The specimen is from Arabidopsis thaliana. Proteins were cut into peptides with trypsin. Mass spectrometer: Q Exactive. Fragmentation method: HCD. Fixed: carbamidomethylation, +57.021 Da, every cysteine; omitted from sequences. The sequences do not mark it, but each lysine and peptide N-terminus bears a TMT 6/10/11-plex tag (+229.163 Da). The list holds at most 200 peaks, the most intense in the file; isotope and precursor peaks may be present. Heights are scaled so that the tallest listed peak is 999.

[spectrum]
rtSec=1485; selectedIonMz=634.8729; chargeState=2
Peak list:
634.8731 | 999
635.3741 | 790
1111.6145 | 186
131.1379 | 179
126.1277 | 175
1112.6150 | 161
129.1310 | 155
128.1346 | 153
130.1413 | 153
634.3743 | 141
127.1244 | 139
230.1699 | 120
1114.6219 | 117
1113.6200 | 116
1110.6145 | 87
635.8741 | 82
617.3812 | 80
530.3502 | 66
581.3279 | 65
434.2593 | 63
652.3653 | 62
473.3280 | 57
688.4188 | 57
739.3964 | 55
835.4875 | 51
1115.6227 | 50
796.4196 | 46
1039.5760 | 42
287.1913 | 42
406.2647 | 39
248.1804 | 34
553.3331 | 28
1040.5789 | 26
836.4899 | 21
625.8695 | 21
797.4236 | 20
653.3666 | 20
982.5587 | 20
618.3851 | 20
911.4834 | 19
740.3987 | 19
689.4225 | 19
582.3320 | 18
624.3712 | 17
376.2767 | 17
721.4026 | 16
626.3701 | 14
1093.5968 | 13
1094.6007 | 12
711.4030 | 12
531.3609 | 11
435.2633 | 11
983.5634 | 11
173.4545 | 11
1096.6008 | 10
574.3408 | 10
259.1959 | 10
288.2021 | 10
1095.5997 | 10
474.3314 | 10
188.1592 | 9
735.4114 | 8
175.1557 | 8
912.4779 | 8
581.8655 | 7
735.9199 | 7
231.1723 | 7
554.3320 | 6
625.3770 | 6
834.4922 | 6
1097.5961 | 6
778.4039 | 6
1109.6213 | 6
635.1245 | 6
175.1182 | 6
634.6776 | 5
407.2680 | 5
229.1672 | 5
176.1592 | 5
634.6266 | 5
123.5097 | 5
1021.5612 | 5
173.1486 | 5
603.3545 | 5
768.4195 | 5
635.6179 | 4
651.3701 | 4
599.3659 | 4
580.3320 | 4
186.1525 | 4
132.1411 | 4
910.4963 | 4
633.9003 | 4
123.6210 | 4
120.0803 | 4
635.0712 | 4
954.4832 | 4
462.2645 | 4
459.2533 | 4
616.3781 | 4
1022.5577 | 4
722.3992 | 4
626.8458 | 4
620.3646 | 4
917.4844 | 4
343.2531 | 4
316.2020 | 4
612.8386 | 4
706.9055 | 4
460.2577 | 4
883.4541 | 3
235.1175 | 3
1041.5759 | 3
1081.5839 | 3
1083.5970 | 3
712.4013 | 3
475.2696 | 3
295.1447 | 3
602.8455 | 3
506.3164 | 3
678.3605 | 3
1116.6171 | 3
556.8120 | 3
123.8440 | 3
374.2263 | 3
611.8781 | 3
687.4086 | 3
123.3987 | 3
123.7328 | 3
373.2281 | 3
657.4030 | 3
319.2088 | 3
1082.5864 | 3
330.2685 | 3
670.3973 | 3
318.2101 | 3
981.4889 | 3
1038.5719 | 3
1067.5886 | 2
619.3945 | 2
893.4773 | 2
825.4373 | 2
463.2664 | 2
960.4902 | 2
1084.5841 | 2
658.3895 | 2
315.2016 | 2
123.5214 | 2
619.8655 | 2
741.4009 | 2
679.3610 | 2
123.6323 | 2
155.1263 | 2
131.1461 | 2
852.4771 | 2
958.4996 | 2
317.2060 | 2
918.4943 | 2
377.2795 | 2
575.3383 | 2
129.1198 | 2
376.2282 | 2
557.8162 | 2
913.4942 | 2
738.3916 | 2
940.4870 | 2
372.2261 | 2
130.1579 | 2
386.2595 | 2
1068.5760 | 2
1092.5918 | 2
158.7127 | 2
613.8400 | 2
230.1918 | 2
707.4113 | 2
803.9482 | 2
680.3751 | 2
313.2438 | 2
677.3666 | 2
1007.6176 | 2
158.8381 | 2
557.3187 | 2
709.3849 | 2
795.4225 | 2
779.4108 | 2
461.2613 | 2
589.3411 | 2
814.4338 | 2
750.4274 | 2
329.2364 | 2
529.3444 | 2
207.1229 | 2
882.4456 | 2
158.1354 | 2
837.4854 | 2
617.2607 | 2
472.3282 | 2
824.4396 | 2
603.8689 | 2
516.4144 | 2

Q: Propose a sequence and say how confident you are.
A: GFFASGPK (prob. 99%)

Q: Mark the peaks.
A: 376.2767 y1+ +K; 473.3280 y2+ +P; 530.3502 y3+ +G; 617.3812 y4+ +S; 688.4188 y5+ +A; 835.4875 y6+ +F; 982.5587 y7+ +F; 287.1913 b1+ +G; 434.2593 b2+ +F; 581.3279 b3+ +F; 652.3653 b4+ +A; 739.3964 b5+ +S; 796.4196 b6+ +G; 893.4773 b7+ +P; 599.3659 y4-H2O+; 778.4039 b6-H2O+; 259.1959 a1+; 406.2647 a2+; 553.3331 a3+; 624.3712 a4+; 711.4030 a5+; 768.4195 a6+; 625.8695 prec-H2O++; 634.8731 prec++; 295.1447 int(FF); 120.0803 Imm-F; 230.1699 tag ion; 126.1277 tag reporter; 127.1244 tag reporter; 128.1346 tag reporter; 129.1310 tag reporter; 130.1413 tag reporter; 131.1379 tag reporter; 131.1461 tag reporter; 132.1411 tag reporter iso1; 231.1723 tag ion iso1; 377.2795 y1+ iso1; 407.2680 a2+ iso1; 435.2633 b2+ iso1; 474.3314 y2+ iso1; 554.3320 a3+ iso1; 582.3320 b3+ iso1; 618.3851 y4+ iso1; 625.3770 a4+ iso1; 626.3701 prec-H2O++ iso1; 635.3741 prec++ iso1; 635.8741 prec++ iso2; 653.3666 b4+ iso1; 689.4225 y5+ iso1; 712.4013 a5+ iso1; 740.3987 b5+ iso1; 741.4009 b5+ iso2; 779.4108 b6-H2O+ iso1; 797.4236 b6+ iso1; 836.4899 y6+ iso1; 983.5634 y7+ iso1

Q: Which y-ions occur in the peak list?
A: y1, y2, y3, y4, y5, y6 and y7.

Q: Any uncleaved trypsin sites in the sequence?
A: Missed cleavages: none.

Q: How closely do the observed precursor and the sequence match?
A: Referenced to the computed m/z of 634.8738, the error is -1.4 ppm.

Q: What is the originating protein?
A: Probable aldo-keto reductase 3 (At1g60690, O22707), residues 214 to 221; the same sequence is also encoded elsewhere (other genes: 11).